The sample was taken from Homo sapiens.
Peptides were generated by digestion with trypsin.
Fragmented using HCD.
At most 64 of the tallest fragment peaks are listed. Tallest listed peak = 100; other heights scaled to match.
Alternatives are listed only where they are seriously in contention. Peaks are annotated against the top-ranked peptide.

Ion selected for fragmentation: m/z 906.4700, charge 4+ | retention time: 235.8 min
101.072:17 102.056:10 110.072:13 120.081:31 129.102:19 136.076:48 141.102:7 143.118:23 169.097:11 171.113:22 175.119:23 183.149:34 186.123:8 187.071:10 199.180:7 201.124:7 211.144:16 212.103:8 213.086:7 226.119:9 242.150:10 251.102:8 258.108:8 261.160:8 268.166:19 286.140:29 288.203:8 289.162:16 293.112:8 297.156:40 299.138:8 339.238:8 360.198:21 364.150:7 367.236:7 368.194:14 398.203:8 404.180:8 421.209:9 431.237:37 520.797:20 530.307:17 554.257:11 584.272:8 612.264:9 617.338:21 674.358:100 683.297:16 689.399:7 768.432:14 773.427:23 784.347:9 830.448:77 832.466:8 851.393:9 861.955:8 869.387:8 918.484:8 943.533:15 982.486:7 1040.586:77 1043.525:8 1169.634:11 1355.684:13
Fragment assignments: 674.36 -> y8, 1040.59 -> y12, 830.45 -> y10, 136.08 -> imm(Y), 297.16 -> internal PAQ, 431.24 -> y5, 183.15 -> internal PL-CO, 286.14 -> b3, 143.12 -> a2, 175.12 -> y1, 773.43 -> y9, 171.11 -> b2, 617.34 -> y7, 360.20 -> y4, 520.80 -> y12 2+, 268.17 -> internal PLG, 101.07 -> imm(Q), 530.31 -> y6, 289.16 -> y3, 211.14 -> internal PL, 943.53 -> y11, 368.19 -> internal PAQA, 1355.68 -> y15, 169.10 -> internal PA, 1169.63 -> y13, 554.26 -> internal PAQAGE, 242.15 -> internal LQ, 187.07 -> internal GE, 102.06 -> imm(E), 421.21 -> internal YTGV, 612.26 -> b5, 851.39 -> b8-H2O, 398.20 -> internal QTPA, 258.11 -> internal AGE, 293.11 -> internal YE, 584.27 -> a5, 367.24 -> internal PLGV, 141.10 -> internal PA-CO, 364.15 -> internal YEA, 982.49 -> b9
Plausible peptides:
* GLDYYTGVIYEAVLLQTPAQAGEEPLGVGSVAAGGR as its M+1 isotope (confidence 90%)
Calculated mass: 3620.8362 Da | Share of listed intensity explained: 78% | Cleavages seen: 17 of 35 | Source protein: Histidine--tRNA ligase, cytoplasmic (HARS1, P12081) | Location: 327-362 | Species: Homo sapiens